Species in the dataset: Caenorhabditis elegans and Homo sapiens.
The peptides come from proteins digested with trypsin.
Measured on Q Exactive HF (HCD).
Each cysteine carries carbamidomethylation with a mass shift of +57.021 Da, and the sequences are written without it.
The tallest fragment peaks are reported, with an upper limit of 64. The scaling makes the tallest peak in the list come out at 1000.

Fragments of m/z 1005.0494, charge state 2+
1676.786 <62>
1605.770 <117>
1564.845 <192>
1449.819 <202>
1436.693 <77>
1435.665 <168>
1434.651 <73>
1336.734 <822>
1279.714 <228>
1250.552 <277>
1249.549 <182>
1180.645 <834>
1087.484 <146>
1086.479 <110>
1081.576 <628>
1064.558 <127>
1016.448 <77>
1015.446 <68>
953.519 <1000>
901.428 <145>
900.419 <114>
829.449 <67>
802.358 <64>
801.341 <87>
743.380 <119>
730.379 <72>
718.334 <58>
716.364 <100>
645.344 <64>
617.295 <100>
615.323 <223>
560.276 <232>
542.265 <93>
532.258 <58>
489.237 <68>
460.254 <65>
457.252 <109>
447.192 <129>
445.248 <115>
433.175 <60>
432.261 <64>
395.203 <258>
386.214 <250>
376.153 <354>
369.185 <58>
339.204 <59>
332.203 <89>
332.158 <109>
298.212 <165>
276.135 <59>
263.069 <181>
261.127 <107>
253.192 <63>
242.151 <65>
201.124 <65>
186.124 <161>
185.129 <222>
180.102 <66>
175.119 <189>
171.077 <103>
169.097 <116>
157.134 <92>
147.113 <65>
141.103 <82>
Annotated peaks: 175.119 [y1 +R] | 386.214 [y3 +PN] | 457.252 [y4 +A] | 615.323 [y6 +GT] | 743.380 [y7 +Q] | 953.519 [y9 +PL] | 1081.576 [y10 +Q] | 1180.645 [y11 +V] | 1279.714 [y12 +V] | 1336.734 [y13 +G] | 1449.819 [y14 +L] | 1564.845 [y15 +D] | 185.129 [b2 +LA] | 298.212 [b3 +I] | 445.248 [b4 +M[+15.9949]] | 560.276 [b5 +D] | 730.379 [b7 +LG] | 829.449 [b8 +V] | 369.185 [y3-NH3] | 1064.558 [y10-NH3] | 542.265 [b5-H2O] | 157.134 [a2] | 141.103 [AP-CO internal] | 169.097 [AP internal] | 242.151 [LQ internal] | 261.127 [IM[+15.9949] internal] | 263.069 [M[+15.9949]D internal] | 339.204 [QPL internal] | 376.153 [IM[+15.9949]D internal] | 433.175 [M[+15.9949]DLG internal] | 447.192 [AIM[+15.9949]D internal] | 489.237 [IM[+15.9949]DL internal]
Leading candidate: LAIM[+15.9949]DLGVVQPLQGTAPNR
Assignment confidence: very strong
Theoretical neutral mass: 2008.0775 Da | Error: +3.3 ppm | Intensity explained: 69% | Backbone bonds with an ion: 14 of 18 | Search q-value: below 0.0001 | From protein: Asparagine synthetase [glutamine-hydrolyzing] (asns-2, Q21463) | Location: 55-73 | Species: Caenorhabditis elegans | Stretches of unproven order: L1-A2, P11-L12, G14-T15, P17-N18